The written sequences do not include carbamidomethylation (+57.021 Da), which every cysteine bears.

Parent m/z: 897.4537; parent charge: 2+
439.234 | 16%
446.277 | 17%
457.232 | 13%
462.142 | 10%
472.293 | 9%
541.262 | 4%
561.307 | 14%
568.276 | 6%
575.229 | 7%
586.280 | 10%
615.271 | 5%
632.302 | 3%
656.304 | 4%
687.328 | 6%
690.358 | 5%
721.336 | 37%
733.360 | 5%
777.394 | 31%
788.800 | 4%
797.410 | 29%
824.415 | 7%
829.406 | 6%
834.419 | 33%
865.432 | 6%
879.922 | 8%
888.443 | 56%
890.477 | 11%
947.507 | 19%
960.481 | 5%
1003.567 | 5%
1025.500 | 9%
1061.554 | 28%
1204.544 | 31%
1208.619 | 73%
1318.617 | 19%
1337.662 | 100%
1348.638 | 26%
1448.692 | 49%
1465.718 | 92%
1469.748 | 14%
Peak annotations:
m/z 446.277: y3+
m/z 561.307: y4+
m/z 721.336: y5+
m/z 834.419: y6+
m/z 947.507: y7+
m/z 1061.554: y8+
m/z 1208.619: y9+
m/z 1337.662: y10+
m/z 1465.718: y11+
m/z 797.410: y12++
m/z 586.280: b5+
m/z 733.360: b6+
m/z 960.481: b8+
m/z 1348.638: b11+
m/z 1448.692: y11-NH3+
m/z 824.415: y13-NH3++
m/z 439.234: b4-H2O+
m/z 568.276: b5-H2O+
m/z 888.443: p-H2O++
m/z 462.142: internal CDW
m/z 575.229: internal LCDW
Match: EAKQEFNLLCDWIK
ID confidence: firm
Modified residues: only the fixed ones; Precursor error: +6.2 ppm; Backbone bonds with an ion: 10 of 13; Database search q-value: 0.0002; Neutral mass: 1792.893 Da; Order not shown by the fragments: E1-A2, W12-K14

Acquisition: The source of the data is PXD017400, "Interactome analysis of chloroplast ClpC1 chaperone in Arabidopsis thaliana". Species of origin: Arabidopsis thaliana. The proteins had been digested by trypsin. Measured on Q Exactive.